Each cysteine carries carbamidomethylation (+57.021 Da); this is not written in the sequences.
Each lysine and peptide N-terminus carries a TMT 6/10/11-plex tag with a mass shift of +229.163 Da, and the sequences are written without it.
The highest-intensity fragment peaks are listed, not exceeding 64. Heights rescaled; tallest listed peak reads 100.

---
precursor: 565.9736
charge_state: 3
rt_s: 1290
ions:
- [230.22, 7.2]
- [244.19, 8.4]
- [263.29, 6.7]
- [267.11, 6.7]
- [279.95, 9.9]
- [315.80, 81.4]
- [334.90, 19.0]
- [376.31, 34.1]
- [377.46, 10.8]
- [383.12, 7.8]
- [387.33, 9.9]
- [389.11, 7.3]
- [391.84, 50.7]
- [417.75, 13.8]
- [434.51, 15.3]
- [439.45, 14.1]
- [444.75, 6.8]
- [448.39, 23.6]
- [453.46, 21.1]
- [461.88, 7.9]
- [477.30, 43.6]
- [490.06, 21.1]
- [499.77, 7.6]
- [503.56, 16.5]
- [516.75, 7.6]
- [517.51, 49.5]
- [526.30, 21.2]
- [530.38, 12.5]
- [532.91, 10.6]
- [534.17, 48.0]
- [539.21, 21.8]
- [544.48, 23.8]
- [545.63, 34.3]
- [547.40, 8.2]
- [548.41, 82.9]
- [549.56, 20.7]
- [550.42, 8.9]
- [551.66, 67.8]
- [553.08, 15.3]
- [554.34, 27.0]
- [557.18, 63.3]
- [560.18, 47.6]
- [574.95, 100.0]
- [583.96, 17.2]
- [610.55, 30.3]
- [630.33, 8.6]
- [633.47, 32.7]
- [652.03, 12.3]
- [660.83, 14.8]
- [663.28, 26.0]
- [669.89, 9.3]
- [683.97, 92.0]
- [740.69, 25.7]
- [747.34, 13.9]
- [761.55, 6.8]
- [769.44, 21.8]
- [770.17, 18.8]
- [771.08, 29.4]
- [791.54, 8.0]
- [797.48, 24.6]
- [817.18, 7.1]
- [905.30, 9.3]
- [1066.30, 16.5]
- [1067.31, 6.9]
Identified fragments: 574.95 b8++, 548.41 y3, 315.80 b3++, 517.51 b7++, 534.17 y8++, 560.18 p-H2O+++, 477.30 y2, 376.31 y1, 610.55 b9++, 663.28 y4, 453.46 b6++, 549.56 y3 M+1, 660.83 b10++, 417.75 b5++, 530.38 y3-H2O, 652.03 b10-H2O++, 377.46 y1 M+1, 387.33 y5-H2O++, 905.30 b6, 630.33 b3, 791.54 y5, 389.11 b4++
Interpretation: REDFGAQDATK - 99%
Theoretical neutral mass: 1694.8993 Da
Mass error: -0.2 ppm
Explained intensity: 45%
Protein: GPI ethanolamine phosphate transferase 1 (PIGN, O95427)
Measured neutral mass: 1694.899 Da

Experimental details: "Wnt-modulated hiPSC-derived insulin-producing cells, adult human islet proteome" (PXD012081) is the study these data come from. Organism of origin: Homo sapiens. The sample: run type: fraction series; material: hiPSC-derived pancreatic endocrine cells and adult pancreatic islets (mixed in TMT pool); extract: basic pH reversed-phase peptide fraction. The enzyme used for digestion was trypsin. Measured on Orbitrap Fusion (CID). Low-resolution MS/MS; allow 0.5 m/z on fragment masses.